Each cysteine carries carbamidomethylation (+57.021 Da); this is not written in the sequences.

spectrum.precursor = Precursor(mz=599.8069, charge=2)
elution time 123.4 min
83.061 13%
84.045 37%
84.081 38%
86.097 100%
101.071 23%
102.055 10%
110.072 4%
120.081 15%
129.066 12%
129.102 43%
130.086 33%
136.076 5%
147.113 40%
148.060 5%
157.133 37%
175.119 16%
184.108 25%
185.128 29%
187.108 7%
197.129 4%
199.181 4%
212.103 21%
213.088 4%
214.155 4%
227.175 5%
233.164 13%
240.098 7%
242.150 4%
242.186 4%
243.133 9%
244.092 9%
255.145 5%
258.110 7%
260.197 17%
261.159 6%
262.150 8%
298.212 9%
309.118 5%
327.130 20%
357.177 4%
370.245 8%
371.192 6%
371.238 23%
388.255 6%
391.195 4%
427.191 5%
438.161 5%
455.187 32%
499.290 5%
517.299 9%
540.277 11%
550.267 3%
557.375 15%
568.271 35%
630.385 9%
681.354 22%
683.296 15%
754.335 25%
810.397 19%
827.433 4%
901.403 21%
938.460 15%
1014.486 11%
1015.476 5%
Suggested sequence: AILFAYEESR (confidence 98%)
Molecular formula: C55H83N13O17; Error: -3.1 ppm; Matched intensity: 35%; Cleavages seen: 7 of 9; Observed mass: 1197.599 Da; Order not fixed by the main ion series: A1-I2, Y6-E7
Peak assignments:
- E-H2O immonium, 84.045
- L/I immonium, 86.097
- E immonium, 102.055
- F immonium, 120.081
- Y immonium, 136.076
- a2, 157.133
- y1, 175.119
- b2, 185.128
- y2, 262.150
- b3, 298.212
- y3, 391.195
- y5, 683.296
- y6, 754.335
- y7, 901.403
- y8, 1014.486

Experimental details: Recorded for this sample: organism: cyanobacterial consortium (Candidatus Phormidium alkaliphilum with heterotrophic bacteria); material: cell pellet; treatment: 13C-bicarbonate (2% 13C); setting: stirred photobioreactor, 16:8 h light:dark. For digestion, trypsin was used. The instrument was Q Exactive, and the fragmentation method was HCD.